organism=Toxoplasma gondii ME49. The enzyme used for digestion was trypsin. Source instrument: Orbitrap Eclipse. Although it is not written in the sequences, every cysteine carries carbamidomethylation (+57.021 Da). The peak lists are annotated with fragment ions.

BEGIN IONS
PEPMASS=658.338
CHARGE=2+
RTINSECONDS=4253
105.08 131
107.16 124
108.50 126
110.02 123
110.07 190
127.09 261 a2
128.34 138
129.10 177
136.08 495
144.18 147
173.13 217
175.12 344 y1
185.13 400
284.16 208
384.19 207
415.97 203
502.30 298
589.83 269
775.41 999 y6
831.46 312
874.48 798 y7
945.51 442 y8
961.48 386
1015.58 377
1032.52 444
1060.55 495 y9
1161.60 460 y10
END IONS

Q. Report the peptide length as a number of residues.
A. 12 residues.

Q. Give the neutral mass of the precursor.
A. It is 1314.661 Da, since (m/z − 1.00728) × 2 gives that value.

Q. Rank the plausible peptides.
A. GPTDAVTLEWAR - almost certain, 99%

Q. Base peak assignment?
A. The ion y6 gives the peak at m/z 775.41; it corresponds to the last 6 residues (TLEWAR), charge 1+.

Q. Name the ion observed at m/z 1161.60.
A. That peak, m/z 1161.60, is y10: the last 10 residues (TDAVTLEWAR), charge 1+.